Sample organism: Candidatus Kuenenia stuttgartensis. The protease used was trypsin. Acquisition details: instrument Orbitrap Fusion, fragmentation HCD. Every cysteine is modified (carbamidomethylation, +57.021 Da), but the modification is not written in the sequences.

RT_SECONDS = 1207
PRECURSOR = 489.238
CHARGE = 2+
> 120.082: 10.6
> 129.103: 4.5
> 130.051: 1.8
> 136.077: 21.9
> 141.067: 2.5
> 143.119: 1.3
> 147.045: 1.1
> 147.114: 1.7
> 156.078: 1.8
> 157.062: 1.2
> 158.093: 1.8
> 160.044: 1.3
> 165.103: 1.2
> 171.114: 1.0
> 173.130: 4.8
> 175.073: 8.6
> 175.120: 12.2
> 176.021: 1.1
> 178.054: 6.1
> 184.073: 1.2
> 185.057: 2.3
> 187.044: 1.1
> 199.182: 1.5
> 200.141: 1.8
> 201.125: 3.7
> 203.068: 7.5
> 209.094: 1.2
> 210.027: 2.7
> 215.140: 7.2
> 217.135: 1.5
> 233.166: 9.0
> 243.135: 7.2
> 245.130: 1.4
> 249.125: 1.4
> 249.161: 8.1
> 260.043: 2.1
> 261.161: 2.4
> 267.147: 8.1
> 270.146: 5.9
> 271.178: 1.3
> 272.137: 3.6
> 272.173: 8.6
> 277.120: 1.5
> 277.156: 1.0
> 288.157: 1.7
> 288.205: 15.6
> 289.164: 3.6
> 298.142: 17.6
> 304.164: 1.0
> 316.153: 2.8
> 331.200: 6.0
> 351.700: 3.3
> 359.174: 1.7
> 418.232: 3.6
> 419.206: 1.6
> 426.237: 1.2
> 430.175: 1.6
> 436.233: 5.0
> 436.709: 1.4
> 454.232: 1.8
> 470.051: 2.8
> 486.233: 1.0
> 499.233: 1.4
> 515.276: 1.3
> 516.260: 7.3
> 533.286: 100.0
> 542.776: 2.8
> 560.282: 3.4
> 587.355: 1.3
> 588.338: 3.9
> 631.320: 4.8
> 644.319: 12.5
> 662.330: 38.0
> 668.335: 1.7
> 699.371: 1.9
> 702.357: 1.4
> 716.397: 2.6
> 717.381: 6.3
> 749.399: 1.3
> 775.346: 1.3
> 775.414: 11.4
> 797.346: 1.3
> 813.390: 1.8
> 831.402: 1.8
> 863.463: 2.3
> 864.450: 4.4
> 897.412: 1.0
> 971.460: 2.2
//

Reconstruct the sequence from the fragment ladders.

From precursor m/z 489.238 and charge 2+, the neutral mass comes to 976.461 Da.

Reading from the C-terminal end, the y series starts at water plus a proton (19.018):
y1 175.120: +156.102 = R
y2 289.164: +114.044 = N
y3 436.233: +147.069 = F
y4 533.286: +97.053 = P
y5 662.330: +129.044 = E
y6 775.414: +113.084 = L/I
From the last y ion up to MH+: 202.05 = a gap that may be D + S (this step gives no order)

b ladder as read from the N-terminus, with a proton (1.007) as the base:
b2 203.068: +202.061 = a gap that may be A + M, or D + S (this step gives no order)
b3 316.153: +113.085 = L/I

So far the sequence reads <202.061>LEPFNR, with masses in place of the unread parts. L = Leu or Ile.

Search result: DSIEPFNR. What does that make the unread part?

- DS: calculated 202.059, observed 202.061
Calculated mass 976.461 Da; observed 976.461 Da.

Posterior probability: 99%
Marked peaks: imm. F 120.08; y(1)-NH3 158.09; int(SI-CO) 173.13; a(2) 175.07; y(1) 175.12; b(2)-H2O 185.06; int(SI) 201.13; b(2) 203.07; int(IE-CO) 215.14; int(PF-CO) 217.14; int(IE) 243.14; int(PF) 245.13; y(4)++ 267.15; y(2)-NH3 272.14; a(3) 288.16; y(2) 289.16; b(3)-H2O 298.14; b(3) 316.15; int(PFN) 359.17; y(3)-NH3 419.21; y(3) 436.23; y(4)-H2O 515.28; y(4)-NH3 516.26; y(4) 533.29; y(5)-H2O 644.32; y(5) 662.33; y(6) 775.41